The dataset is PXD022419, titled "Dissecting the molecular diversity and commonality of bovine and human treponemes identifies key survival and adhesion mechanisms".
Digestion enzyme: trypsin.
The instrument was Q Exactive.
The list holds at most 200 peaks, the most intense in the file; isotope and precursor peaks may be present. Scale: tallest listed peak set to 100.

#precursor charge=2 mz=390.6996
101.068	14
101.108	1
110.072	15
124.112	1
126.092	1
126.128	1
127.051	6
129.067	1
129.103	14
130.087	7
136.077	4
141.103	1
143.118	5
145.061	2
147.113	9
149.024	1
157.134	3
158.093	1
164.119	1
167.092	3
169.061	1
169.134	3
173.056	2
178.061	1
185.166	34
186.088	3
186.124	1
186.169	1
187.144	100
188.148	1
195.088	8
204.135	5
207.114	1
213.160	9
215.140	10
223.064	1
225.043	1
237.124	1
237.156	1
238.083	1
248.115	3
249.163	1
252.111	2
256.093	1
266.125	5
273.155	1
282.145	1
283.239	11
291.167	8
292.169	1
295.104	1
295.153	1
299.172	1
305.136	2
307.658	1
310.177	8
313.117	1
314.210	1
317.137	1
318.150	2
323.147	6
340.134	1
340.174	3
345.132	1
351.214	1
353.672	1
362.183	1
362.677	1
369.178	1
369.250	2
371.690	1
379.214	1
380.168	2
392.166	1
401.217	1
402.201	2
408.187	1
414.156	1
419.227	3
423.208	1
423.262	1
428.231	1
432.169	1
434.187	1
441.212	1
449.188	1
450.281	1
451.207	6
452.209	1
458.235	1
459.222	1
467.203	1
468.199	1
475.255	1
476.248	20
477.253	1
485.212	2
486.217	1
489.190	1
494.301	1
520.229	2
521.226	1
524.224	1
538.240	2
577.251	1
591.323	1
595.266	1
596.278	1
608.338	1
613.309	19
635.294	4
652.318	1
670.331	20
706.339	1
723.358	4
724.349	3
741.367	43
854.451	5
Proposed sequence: GDNAIYK - 0.90
Mods: none | Error: +4.2 ppm | Intensity explained: 10% | Observed mass: 779.385 Da | Residues the ladder does not order: G1-D2
What each peak is: 147.113: y1 | 310.177: y2 | 423.262: y3 | 494.301: y4 | 608.338: y5 | 173.056: b2 | 129.103: y1-H2O | 130.087: y1-NH3 | 292.169: y2-H2O | 706.339: y6-NH3 | 353.672: y6-NH3++ | 145.061: a2 | 101.108: Imm-K | 136.077: Imm-Y
Apparently also in the isolation window: TIVIAGHGQSGK, charge 3, m/z 389.89; its peaks: 204.135: y2 | 215.140: b2 | 291.167: y3 | 314.210: b3 | 419.227: y4 | 476.248: y5 | 613.309: y6 | 670.331: y7 | 741.367: y8 | 854.451: y9